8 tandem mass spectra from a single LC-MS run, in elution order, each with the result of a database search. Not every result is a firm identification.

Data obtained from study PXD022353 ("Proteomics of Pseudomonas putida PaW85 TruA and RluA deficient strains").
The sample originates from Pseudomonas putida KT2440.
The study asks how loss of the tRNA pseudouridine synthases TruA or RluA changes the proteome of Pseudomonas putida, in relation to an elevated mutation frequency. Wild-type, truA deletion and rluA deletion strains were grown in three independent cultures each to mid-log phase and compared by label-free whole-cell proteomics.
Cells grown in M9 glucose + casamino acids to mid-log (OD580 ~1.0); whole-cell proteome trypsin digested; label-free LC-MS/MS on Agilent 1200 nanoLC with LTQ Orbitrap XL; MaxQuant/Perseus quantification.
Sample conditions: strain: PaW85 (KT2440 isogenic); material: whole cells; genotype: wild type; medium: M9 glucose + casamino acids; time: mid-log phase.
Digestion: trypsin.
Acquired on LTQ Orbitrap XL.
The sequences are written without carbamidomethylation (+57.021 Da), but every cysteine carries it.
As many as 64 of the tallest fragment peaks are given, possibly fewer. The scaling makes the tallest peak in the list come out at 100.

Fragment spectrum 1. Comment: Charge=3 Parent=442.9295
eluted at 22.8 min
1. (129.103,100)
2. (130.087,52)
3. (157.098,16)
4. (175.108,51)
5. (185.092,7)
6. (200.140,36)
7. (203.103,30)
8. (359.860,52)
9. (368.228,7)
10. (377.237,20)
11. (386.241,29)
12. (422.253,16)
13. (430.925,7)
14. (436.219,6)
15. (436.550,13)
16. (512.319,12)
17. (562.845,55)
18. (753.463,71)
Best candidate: TTTAAKPAAKPAAK 90%
Ion assignments:
y1-H2O 129.103
y8 753.463
y12++ 562.845
y1-NH3 130.087
a2 175.108
y2-H2O 200.140
b2 203.103
y4 386.241
y8++ 377.237
y11++ 512.319
b2-H2O 185.092
y4-H2O 368.228

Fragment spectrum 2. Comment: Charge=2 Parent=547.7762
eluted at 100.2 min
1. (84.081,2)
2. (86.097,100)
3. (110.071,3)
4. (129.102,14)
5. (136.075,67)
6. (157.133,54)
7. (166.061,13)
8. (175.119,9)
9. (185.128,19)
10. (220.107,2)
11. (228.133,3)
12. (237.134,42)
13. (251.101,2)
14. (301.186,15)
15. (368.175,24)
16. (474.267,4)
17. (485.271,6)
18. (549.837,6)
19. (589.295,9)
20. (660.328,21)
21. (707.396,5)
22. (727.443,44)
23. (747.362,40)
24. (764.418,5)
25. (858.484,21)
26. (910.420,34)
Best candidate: ALYSADELGR 99%
Ion assignments:
imm(L/I) 86.097
imm(Y) 136.075
a2 157.133
y7 747.362
y8 910.420
y6 660.328
b2 185.128
y5 589.295
y1 175.119
y4 474.267
YS internal 251.101

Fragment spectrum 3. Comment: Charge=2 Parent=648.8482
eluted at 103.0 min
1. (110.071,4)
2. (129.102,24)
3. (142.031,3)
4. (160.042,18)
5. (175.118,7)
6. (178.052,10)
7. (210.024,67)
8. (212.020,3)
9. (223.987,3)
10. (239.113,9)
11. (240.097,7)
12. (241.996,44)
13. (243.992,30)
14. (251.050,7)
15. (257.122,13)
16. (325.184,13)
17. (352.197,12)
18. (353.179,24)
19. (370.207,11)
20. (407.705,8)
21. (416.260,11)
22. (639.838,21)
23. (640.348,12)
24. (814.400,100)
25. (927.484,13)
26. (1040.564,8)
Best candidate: QQIIPEGDGIAR 75%; or QQLIPEGDGIAR 15%
Ion assignments, assuming the first:
y8 814.400
b3-NH3 353.179
parent-H2O++ 639.838
y9 927.484
b2 257.122
b3-H2O 352.197
b3 370.207
y4 416.260
b2-H2O 239.113
y10 1040.564
y8++ 407.705
b2-NH3 240.097
y1 175.118

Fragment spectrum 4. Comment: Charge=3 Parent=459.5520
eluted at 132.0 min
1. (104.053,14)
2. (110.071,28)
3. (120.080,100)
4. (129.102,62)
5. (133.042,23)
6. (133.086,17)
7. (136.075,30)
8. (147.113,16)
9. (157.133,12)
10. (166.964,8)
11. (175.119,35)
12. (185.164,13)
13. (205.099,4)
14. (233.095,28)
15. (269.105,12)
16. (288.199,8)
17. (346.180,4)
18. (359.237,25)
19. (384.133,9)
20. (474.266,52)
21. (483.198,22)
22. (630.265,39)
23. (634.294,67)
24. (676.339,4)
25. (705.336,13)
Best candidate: MHDVFICDAIR 99%
Ion assignments:
imm(F) 120.080
y5 634.294
y4 474.266
b5 630.265
y1 175.119
imm(H) 110.071
b4-H2O++ 233.095
y3 359.237
imm(C(cam)) 133.042
b4 483.198
imm(M) 104.053
b2 269.105
b3 384.133
y2 288.199

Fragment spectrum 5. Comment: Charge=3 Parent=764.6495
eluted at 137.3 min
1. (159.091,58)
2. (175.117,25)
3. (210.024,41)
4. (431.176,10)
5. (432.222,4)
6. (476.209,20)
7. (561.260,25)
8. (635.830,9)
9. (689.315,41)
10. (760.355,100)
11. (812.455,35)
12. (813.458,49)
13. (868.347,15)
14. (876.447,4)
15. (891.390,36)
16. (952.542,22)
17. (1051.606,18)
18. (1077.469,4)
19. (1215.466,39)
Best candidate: MGEVHDGAATMDWMAQEQER 90%
Ion assignments:
y6 760.355
imm(W) 159.091
y5 689.315
b12 1215.466
y7 891.390
y1 175.117
y4 561.260
b9 868.347
y8 1077.469

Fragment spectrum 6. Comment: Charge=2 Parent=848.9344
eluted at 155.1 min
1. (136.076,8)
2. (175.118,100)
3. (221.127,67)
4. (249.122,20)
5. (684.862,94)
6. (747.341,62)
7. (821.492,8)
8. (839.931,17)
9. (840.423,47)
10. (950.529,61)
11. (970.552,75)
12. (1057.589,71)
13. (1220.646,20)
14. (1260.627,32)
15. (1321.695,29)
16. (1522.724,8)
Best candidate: VGGDRFDEAIVTYVR 90%
Ion assignments:
y1 175.118
y11++ 684.862
b7 747.341
y8 950.529
parent-NH3++ 840.423
b12 1260.627
parent-H2O++ 839.931
imm(Y) 136.076
y7 821.492
b14 1522.724
Further peaks fit a co-eluting peptide: TFQTYSPQIDSLAVK, 2+, precursor 849.44. Ions: b2 249.122, y9 970.552, y10 1057.589, y11 1220.646, y12 1321.695

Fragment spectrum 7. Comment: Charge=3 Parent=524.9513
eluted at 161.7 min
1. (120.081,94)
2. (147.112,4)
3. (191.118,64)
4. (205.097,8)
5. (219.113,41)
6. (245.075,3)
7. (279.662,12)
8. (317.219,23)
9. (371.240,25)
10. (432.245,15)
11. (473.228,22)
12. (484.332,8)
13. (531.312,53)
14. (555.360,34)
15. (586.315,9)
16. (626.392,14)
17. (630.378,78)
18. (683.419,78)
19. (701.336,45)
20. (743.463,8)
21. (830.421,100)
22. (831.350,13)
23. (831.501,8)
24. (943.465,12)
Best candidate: MRNALDEIVVDGIK 99%
Ion assignments:
y6 630.378
y5 531.312
b6 701.336
y3 317.219
b4 473.228
y4 432.245
b8 943.465
b5 586.315
y7 743.463
y1 147.112

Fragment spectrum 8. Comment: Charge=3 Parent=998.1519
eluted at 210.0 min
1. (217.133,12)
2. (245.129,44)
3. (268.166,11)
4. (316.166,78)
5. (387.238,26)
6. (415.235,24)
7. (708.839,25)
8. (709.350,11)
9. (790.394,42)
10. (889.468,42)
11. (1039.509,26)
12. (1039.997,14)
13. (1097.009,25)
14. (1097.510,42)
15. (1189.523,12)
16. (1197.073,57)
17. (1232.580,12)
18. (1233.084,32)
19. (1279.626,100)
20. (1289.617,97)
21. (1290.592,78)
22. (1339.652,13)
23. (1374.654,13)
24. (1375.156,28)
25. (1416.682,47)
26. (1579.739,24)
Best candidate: FPAVNASIDGNDIVYHGFADVGVAVSSDR 90%
Ion assignments:
y13 1279.626
y25++ 1289.617
b3 316.166
y23++ 1197.073
y14 1416.682
b2 245.129
y8 790.394
y9 889.468
y21++ iso1 1097.510
y24++ iso1 1233.084
y27++ iso1 1375.156
y20++ 1039.509
a4 387.238
y21++ 1097.009
y14++ 708.839
b4 415.235
y15 1579.739
y27++ 1374.654
y24++ 1232.580
a2 217.133
PAV internal 268.166